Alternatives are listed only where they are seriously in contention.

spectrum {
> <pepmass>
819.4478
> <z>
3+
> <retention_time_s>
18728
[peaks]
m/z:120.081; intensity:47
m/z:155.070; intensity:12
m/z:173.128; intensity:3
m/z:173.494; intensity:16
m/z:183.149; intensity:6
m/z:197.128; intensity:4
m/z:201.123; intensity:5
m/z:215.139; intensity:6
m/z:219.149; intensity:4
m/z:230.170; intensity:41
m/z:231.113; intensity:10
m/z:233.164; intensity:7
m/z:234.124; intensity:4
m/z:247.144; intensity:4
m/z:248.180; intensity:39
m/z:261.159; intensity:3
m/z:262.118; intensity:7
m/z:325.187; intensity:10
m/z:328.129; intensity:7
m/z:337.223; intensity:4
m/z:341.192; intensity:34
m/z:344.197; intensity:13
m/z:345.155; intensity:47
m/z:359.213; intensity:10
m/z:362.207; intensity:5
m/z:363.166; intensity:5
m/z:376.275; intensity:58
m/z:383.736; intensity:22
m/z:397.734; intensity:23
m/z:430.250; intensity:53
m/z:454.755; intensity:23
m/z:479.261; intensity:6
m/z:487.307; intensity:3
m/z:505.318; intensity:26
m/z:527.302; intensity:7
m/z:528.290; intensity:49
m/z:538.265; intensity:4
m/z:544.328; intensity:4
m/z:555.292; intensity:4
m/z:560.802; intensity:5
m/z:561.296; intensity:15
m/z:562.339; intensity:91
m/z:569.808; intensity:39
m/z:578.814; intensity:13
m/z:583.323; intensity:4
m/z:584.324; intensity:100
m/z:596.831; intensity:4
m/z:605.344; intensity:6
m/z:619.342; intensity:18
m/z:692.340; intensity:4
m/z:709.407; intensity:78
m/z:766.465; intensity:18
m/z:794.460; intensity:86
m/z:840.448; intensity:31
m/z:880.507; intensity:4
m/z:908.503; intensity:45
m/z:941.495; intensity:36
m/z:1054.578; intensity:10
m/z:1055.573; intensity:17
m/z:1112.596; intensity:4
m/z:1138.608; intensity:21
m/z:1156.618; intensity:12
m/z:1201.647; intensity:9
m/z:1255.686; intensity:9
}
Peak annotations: y1 +K[+229.1629] (376.275), y2 +E (505.318), y3 +G (562.339), y4 +F (709.407), y5 +M (840.448), y6 +T (941.495), y7 +L (1054.578), y8 +F (1201.647), b1 +[+229.1629]-E (359.213), b2 +A (430.250), b3 +P (527.302), b4 +G (584.324), b6 +PI (794.460), b7 +N (908.503), b8 +F (1055.573), b9 +T (1156.618), b10 +V (1255.686), y2-H2O (487.307), y3-H2O (544.328), b9-H2O (1138.608), a6 (766.465), a7 (880.507), int TV-CO (173.128), int LT-H2O (197.128), int TV (201.123), int LT (215.139), int VF-CO (219.149), int FL-CO (233.164), int NF-CO (234.124), int VF (247.144), int FL (261.159), int NF (262.118), int PIN (325.187), int FLT-H2O (344.197), int NFT-H2O (345.155), int FLT (362.207), int NFT (363.166), int PGPIN (479.261), immonium F (120.081), intact tag (230.170)
Potential peptides:
1. [+229.1629]-EAPGPINFTVFLTMFGEK[+229.1629] - almost certain
Formula: C110[13C]8H180N22[15N]2O30S | Mass error: -0.5 ppm | Share of listed intensity explained: 72% | Bonds covered: 16 of 17 | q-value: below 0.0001

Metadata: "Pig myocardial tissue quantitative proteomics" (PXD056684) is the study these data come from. The material is from Sus scrofa domesticus. Sample details: strain: Large White; material: myocardial tissue. Proteins were digested with trypsin. Measured on Orbitrap Fusion (HCD).